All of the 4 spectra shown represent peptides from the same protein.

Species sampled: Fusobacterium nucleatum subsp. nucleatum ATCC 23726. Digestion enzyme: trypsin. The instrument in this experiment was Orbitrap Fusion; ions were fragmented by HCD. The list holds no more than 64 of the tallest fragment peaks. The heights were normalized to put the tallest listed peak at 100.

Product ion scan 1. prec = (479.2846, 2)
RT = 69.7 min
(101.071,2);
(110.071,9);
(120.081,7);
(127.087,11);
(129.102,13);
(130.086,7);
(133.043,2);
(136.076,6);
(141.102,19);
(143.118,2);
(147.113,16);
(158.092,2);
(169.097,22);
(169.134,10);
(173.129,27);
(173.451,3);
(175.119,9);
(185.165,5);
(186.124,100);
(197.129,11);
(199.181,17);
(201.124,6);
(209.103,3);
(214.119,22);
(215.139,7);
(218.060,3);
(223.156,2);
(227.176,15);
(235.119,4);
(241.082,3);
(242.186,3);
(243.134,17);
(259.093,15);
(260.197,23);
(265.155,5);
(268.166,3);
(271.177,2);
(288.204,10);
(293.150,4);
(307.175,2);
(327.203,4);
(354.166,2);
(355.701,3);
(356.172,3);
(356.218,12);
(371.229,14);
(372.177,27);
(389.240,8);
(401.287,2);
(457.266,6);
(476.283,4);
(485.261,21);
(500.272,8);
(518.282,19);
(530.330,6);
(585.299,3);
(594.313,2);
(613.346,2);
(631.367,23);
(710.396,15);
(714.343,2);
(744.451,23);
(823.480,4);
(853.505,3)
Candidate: NVIIEEIK (99%)
Peak assignments:
(101.071,2) n/a;
(110.071,9) n/a;
(120.081,7) n/a;
(127.087,11) n/a;
(129.102,13) y1-18;
(130.086,7) y1-17;
(133.043,2) n/a;
(136.076,6) n/a;
(141.102,19) n/a;
(143.118,2) n/a;
(147.113,16) y1;
(158.092,2) n/a;
(169.097,22) n/a;
(169.134,10) n/a;
(173.129,27) n/a;
(173.451,3) n/a;
(175.119,9) n/a;
(185.165,5) n/a;
(186.124,100) a2;
(197.129,11) n/a;
(199.181,17) internal II-28;
(201.124,6) n/a;
(209.103,3) n/a;
(214.119,22) b2;
(215.139,7) internal IE-28;
(218.060,3) n/a;
(223.156,2) n/a;
(227.176,15) internal II;
(235.119,4) n/a;
(241.082,3) internal EE-18;
(242.186,3) y2-18;
(243.134,17) internal IE;
(259.093,15) internal EE;
(260.197,23) y2;
(265.155,5) n/a;
(268.166,3) n/a;
(271.177,2) n/a;
(288.204,10) n/a;
(293.150,4) n/a;
(307.175,2) n/a;
(327.203,4) b3;
(354.166,2) internal IEE-18;
(355.701,3) n/a;
(356.172,3) n/a;
(356.218,12) internal IIE;
(371.229,14) y3-18;
(372.177,27) internal IEE;
(389.240,8) y3;
(401.287,2) n/a;
(457.266,6) n/a;
(476.283,4) n/a;
(485.261,21) internal IIEE;
(500.272,8) y4-18;
(518.282,19) y4;
(530.330,6) n/a;
(585.299,3) n/a;
(594.313,2) n/a;
(613.346,2) n/a;
(631.367,23) y5;
(710.396,15) n/a;
(714.343,2) n/a;
(744.451,23) y6;
(823.480,4) n/a;
(853.505,3) n/a

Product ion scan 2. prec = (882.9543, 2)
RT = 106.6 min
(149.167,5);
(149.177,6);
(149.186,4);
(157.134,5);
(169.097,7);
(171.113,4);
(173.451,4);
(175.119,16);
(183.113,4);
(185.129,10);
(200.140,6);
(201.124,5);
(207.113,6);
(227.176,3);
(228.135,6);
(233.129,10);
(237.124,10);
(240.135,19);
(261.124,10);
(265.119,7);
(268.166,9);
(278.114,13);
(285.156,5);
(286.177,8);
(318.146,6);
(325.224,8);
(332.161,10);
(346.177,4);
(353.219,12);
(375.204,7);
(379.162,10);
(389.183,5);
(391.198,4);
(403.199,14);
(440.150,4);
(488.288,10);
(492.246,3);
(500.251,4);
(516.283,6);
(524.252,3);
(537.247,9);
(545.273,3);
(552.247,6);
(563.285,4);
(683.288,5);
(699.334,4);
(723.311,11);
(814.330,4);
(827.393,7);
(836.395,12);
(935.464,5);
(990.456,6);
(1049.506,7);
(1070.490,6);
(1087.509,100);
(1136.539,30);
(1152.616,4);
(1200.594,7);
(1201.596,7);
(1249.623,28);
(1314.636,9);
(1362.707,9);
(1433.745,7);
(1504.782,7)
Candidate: YPAAIISNVLGEGMSSR (99%)
Peak assignments:
(149.167,5) n/a;
(149.177,6) n/a;
(149.186,4) n/a;
(157.134,5) n/a;
(169.097,7) n/a;
(171.113,4) n/a;
(173.451,4) n/a;
(175.119,16) y1;
(183.113,4) n/a;
(185.129,10) n/a;
(200.140,6) n/a;
(201.124,5) n/a;
(207.113,6) n/a;
(227.176,3) n/a;
(228.135,6) n/a;
(233.129,10) a2;
(237.124,10) n/a;
(240.135,19) internal PAA;
(261.124,10) b2;
(265.119,7) n/a;
(268.166,9) n/a;
(278.114,13) n/a;
(285.156,5) n/a;
(286.177,8) n/a;
(318.146,6) n/a;
(325.224,8) n/a;
(332.161,10) b3;
(346.177,4) n/a;
(353.219,12) internal PAAI;
(375.204,7) a4;
(379.162,10) n/a;
(389.183,5) n/a;
(391.198,4) n/a;
(403.199,14) b4;
(440.150,4) n/a;
(488.288,10) a5;
(492.246,3) n/a;
(500.251,4) n/a;
(516.283,6) b5;
(524.252,3) n/a;
(537.247,9) y5;
(545.273,3) n/a;
(552.247,6) n/a;
(563.285,4) n/a;
(683.288,5) n/a;
(699.334,4) n/a;
(723.311,11) y7;
(814.330,4) n/a;
(827.393,7) n/a;
(836.395,12) y8;
(935.464,5) y9;
(990.456,6) n/a;
(1049.506,7) y10;
(1070.490,6) n/a;
(1087.509,100) n/a;
(1136.539,30) y11;
(1152.616,4) n/a;
(1200.594,7) n/a;
(1201.596,7) n/a;
(1249.623,28) y12;
(1314.636,9) n/a;
(1362.707,9) y13;
(1433.745,7) y14;
(1504.782,7) y15
Likely interfering peptide: LATYNIPYGAYMMVR, charge 2, m/z 881.94; its peaks: b2 = 185.129 | b3 = 286.177 | b5 = 563.285 | y5 = 699.334 | y7 = 827.393 | y8 = 990.456 | y9 = 1087.509 | y10 = 1200.594 | y11 = 1314.636

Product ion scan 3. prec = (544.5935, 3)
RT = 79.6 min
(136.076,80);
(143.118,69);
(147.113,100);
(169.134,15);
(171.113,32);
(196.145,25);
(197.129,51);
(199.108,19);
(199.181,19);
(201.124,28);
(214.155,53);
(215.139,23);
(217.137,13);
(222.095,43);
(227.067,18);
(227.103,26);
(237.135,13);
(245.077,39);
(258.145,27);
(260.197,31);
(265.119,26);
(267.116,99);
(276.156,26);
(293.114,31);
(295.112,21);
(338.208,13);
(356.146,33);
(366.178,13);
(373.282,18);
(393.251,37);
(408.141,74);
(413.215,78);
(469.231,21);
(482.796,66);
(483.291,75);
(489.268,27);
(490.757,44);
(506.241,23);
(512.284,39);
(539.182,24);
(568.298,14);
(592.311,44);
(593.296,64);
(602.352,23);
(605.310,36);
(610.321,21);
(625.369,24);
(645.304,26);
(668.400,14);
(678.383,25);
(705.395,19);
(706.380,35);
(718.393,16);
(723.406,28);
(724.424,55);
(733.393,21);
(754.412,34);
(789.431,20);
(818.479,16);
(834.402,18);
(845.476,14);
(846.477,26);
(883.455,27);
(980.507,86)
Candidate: MYEDIPEEIVHEK (99%)
Peak assignments:
(136.076,80) imm Y;
(143.118,69) n/a;
(147.113,100) y1;
(169.134,15) n/a;
(171.113,32) n/a;
(196.145,25) n/a;
(197.129,51) n/a;
(199.108,19) n/a;
(199.181,19) n/a;
(201.124,28) n/a;
(214.155,53) n/a;
(215.139,23) n/a;
(217.137,13) n/a;
(222.095,43) n/a;
(227.067,18) n/a;
(227.103,26) n/a;
(237.135,13) n/a;
(245.077,39) n/a;
(258.145,27) y2-18;
(260.197,31) n/a;
(265.119,26) n/a;
(267.116,99) a2;
(276.156,26) y2;
(293.114,31) n/a;
(295.112,21) b2;
(338.208,13) n/a;
(356.146,33) internal PEE;
(366.178,13) internal VHE;
(373.282,18) n/a;
(393.251,37) n/a;
(408.141,74) internal YED;
(413.215,78) y3;
(469.231,21) internal IPEE;
(482.796,66) n/a;
(483.291,75) n/a;
(489.268,27) n/a;
(490.757,44) y8(2+);
(506.241,23) n/a;
(512.284,39) y4;
(539.182,24) b4;
(568.298,14) internal PEEIV;
(592.311,44) n/a;
(593.296,64) n/a;
(602.352,23) n/a;
(605.310,36) n/a;
(610.321,21) n/a;
(625.369,24) y5;
(645.304,26) n/a;
(668.400,14) n/a;
(678.383,25) n/a;
(705.395,19) n/a;
(706.380,35) n/a;
(718.393,16) n/a;
(723.406,28) n/a;
(724.424,55) n/a;
(733.393,21) n/a;
(754.412,34) y6;
(789.431,20) n/a;
(818.479,16) n/a;
(834.402,18) n/a;
(845.476,14) n/a;
(846.477,26) n/a;
(883.455,27) y7;
(980.507,86) y8

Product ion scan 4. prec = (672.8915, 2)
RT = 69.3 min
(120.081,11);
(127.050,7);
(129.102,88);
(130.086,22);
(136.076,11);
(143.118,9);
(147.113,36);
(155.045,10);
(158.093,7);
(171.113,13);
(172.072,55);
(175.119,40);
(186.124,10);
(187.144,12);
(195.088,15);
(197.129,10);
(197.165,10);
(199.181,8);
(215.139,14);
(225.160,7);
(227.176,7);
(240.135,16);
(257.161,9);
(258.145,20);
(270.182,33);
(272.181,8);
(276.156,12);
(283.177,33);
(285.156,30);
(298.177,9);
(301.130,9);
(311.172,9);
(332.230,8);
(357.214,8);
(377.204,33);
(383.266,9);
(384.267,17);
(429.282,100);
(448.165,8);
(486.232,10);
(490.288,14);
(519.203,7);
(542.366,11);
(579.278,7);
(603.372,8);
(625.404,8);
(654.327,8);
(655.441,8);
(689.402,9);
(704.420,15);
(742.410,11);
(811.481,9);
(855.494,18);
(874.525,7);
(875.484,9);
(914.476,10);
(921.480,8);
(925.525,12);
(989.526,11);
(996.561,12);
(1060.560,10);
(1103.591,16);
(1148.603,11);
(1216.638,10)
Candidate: KLDNGITLITEK (99%)
Peak assignments:
(120.081,11) n/a;
(127.050,7) n/a;
(129.102,88) y1-18;
(130.086,22) y1-17;
(136.076,11) n/a;
(143.118,9) n/a;
(147.113,36) y1;
(155.045,10) n/a;
(158.093,7) n/a;
(171.113,13) n/a;
(172.072,55) n/a;
(175.119,40) n/a;
(186.124,10) n/a;
(187.144,12) n/a;
(195.088,15) n/a;
(197.129,10) n/a;
(197.165,10) n/a;
(199.181,8) n/a;
(215.139,14) n/a;
(225.160,7) b2-17;
(227.176,7) n/a;
(240.135,16) n/a;
(257.161,9) n/a;
(258.145,20) y2-18;
(270.182,33) n/a;
(272.181,8) n/a;
(276.156,12) y2;
(283.177,33) n/a;
(285.156,30) n/a;
(298.177,9) n/a;
(301.130,9) n/a;
(311.172,9) n/a;
(332.230,8) n/a;
(357.214,8) b3;
(377.204,33) y3;
(383.266,9) n/a;
(384.267,17) n/a;
(429.282,100) n/a;
(448.165,8) n/a;
(486.232,10) n/a;
(490.288,14) y4;
(519.203,7) n/a;
(542.366,11) n/a;
(579.278,7) n/a;
(603.372,8) y5;
(625.404,8) n/a;
(654.327,8) n/a;
(655.441,8) n/a;
(689.402,9) n/a;
(704.420,15) y6;
(742.410,11) b7;
(811.481,9) n/a;
(855.494,18) b8;
(874.525,7) y8;
(875.484,9) n/a;
(914.476,10) n/a;
(921.480,8) n/a;
(925.525,12) n/a;
(989.526,11) n/a;
(996.561,12) n/a;
(1060.560,10) n/a;
(1103.591,16) y10;
(1148.603,11) n/a;
(1216.638,10) n/a
Likely interfering peptide: GNLANWM[Oxidation]IPGKK, charge 2, m/z 672.86; its peaks: b2 = 172.072 | b3 = 285.156 | y3 = 332.230 | y4 = 429.282 | y5 = 542.366 | y6 = 689.402 | y7 = 875.484 | y8 = 989.526 | y9 = 1060.560

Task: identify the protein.
Peptidase M16 inactive domain protein (HMPREF0397_0164, D5RAC9).

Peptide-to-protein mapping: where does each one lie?
KLDNGITLITEK (8-19), NVIIEEIK (123-130), MYEDIPEEIVHEK (131-143), YPAAIISNVLGEGMSSR (255-271).

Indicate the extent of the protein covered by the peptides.
covered=50; length=408 residues; coverage=12%